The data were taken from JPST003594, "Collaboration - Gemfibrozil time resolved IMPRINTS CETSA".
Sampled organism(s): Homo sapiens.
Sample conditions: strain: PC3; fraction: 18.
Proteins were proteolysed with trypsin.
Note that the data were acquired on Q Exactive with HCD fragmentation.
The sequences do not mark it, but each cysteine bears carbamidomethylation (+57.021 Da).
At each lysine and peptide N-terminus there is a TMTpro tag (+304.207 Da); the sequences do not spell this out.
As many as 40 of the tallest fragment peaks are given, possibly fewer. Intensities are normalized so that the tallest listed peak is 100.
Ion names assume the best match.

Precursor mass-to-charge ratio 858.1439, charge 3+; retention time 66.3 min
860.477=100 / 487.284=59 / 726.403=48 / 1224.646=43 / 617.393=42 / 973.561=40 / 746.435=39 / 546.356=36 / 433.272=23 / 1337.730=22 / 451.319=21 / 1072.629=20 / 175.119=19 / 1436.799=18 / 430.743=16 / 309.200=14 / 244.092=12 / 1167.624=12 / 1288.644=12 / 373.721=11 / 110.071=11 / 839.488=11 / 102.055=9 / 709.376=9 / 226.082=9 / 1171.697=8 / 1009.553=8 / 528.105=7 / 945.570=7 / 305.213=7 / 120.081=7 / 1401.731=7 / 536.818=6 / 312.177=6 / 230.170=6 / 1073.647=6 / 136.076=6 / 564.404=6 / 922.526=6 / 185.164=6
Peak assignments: 102.06 imm E, 110.07 imm H, 120.08 imm F, 175.12 y1, 226.08 internal EN-18, 244.09 internal EN, 305.21 tag ion, 312.18 y2, 433.27 b1, 546.36 b2, 617.39 b3, 709.38 y6-17, 726.40 y6, 746.44 b4, 839.49 y7, 860.48 b5, 922.53 y8-64, 945.57 a6, 973.56 b6, 1009.55 y9-64, 1072.63 b7, 1167.62 y11-64, 1171.70 b8, 1224.65 y12-64, 1288.64 y12, 1337.73 y13-64, 1401.73 y13, 1436.80 y14-64
Candidates:
1. QLAENLVVIGGTSM[+15.9949]LPGFLHR - 99%
Mods: oxidation on M14; Monoisotopic mass: 2571.4168 Da; Mass error: -2.7 ppm; Cleavages seen: 13 of 20; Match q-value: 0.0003; Species: Homo sapiens